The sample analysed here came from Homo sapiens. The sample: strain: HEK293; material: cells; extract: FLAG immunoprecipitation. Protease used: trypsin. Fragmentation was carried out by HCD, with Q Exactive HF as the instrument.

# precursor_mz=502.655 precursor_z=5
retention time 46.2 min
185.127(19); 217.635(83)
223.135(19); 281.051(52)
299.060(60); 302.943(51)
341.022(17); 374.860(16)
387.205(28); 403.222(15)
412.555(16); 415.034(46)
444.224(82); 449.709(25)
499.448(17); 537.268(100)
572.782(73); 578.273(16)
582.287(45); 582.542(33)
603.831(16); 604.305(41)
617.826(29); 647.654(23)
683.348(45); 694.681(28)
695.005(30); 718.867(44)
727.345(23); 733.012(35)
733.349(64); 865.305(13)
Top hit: ALKDAAEHRELMAWNQAENRR (prob. 99%)
Modifications: none; Molecular formula: C105H169N37O33S; Calculated monoisotopic mass: 2508.2404 Da; Share of listed intensity explained: 51%; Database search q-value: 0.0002; From protein: Small ribosomal subunit protein mS26 (MRPS26, Q9BYN8); Protein's organism: Homo sapiens; Measured neutral mass: 2508.239 Da
Ions assigned: y8++ 537.268, y7++ 444.224, y9++ 572.782, y18+++ M+1 733.349, b12++ 683.348, b13++ 718.867, y14+++ 604.305, y18+++ 733.012, b11++ 617.826, y6++ 387.205, y17+++ 694.681, b2 185.127, y3++ 223.135